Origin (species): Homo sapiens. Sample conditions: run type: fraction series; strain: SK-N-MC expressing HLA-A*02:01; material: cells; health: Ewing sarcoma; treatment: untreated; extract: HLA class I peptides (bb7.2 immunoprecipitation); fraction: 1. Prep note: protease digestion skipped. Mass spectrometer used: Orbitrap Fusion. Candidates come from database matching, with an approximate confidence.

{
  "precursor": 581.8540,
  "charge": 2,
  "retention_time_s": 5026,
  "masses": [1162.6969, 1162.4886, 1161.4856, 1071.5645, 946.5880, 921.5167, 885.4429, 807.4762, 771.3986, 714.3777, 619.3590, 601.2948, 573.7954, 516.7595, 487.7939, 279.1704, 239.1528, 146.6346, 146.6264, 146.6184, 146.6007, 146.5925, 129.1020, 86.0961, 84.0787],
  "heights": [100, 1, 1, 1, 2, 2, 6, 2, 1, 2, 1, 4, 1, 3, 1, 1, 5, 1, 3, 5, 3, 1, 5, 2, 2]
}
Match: KLNPFKFVGL
Certainty: 90%
Mods: none
Calculated mass: 1161.6910 Da
Bonds covered: 3 of 9
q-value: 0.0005
From protein: Snurportin-1 (SNUPN, O95149)
Assignments:
807.4762 → y7+
921.5167 → y8+
487.7939 → b8++
1162.6969 → prec+
86.0961 → Imm-L/I